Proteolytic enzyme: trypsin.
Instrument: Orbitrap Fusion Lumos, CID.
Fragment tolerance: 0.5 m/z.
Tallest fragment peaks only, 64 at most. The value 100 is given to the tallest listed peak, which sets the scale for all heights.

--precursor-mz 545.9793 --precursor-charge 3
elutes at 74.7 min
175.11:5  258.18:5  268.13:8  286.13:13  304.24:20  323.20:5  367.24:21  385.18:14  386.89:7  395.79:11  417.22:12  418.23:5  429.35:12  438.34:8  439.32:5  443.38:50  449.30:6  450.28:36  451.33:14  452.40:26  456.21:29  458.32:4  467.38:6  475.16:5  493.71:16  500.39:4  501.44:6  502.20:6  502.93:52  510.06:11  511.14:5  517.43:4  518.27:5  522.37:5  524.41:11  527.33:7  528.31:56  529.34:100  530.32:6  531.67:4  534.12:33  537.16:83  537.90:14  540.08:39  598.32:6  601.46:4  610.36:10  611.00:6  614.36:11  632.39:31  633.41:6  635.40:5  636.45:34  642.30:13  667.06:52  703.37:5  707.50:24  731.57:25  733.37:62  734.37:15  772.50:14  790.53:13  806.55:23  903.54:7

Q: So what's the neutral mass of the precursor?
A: 1634.916 Da, i.e. (m/z − 1.00728) × 3.

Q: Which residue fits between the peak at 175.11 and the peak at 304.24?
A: The gap amounts to 129.13; the matching residue is glutamate (E) at residue mass 129.04.

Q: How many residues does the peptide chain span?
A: 12 residues.

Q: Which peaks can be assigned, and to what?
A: y1+ = 175.11; y2-H2O+ = 286.13; y2+ = 304.24; y6++ = 367.24; y3+ = 417.22; b6-H2O++ = 443.38; b6++ = 452.40; y8++ = 467.38; b7++ = 502.93; b2+ = 517.43; y4-H2O+ = 527.33; precursor-H2O+++ = 540.08; y5-H2O+ = 614.36; y5+ = 632.39; y5+ iso1 = 633.41; b10++ = 667.06; b4+ = 703.37; b11++ = 731.57; y6+ = 733.37; y6+ iso1 = 734.37; b5-H2O+ = 772.50; b5+ = 790.53; b6+ = 903.54

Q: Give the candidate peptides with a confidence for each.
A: [TMTpro]-LVADSITSQLER
Estimated probability: 0.99
Close rivals: none found

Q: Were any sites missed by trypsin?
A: No missed cleavages.

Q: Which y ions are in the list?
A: y1, y2, y3, y5, y6 and y8.

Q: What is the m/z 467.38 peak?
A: m/z 467.38 is y8++: the last 8 residues (SITSQLER), charge 2+.